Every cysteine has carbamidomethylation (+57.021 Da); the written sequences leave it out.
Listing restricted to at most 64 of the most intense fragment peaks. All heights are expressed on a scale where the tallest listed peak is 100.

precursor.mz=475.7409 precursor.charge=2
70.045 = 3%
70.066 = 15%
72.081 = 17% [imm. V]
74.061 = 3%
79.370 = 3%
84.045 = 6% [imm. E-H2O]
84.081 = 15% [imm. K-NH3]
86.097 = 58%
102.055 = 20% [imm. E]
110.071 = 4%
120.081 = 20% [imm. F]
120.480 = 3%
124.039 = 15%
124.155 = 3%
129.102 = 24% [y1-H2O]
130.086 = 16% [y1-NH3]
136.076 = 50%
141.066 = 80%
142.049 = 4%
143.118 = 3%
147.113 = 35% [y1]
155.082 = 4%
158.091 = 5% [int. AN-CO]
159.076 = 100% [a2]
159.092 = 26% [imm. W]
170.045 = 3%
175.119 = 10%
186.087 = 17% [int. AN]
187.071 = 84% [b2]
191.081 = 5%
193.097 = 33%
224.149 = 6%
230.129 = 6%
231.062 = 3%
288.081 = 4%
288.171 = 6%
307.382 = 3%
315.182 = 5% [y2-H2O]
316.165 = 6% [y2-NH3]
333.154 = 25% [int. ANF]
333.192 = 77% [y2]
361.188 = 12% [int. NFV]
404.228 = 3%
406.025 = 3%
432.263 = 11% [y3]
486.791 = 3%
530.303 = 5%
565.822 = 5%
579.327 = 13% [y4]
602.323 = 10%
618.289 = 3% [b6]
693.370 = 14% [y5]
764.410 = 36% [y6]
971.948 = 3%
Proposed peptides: {"GEANFVWK": "confident"}
Modifications: none | Molecular formula: C45H63N11O12 | Calculated monoisotopic mass: 949.4658 Da | Precursor error: +1.6 ppm | Matched intensity: 62% | Precursor neutral mass: 949.467 Da | Stretches of unproven order: G1-E2

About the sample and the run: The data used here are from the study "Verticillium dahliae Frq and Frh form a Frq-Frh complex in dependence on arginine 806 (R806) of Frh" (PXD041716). The sample derives from Verticillium dahliae JR2. Sample details: strain: JR2; material: mycelium; medium: simulated xylem medium; time: 2 days; extract: GFP pull-down eluate. Cleaved with trypsin. Instrument: Q Exactive HF. Peaks come from MaxQuant's processed lists, in which most multiply charged fragments are given as 1+.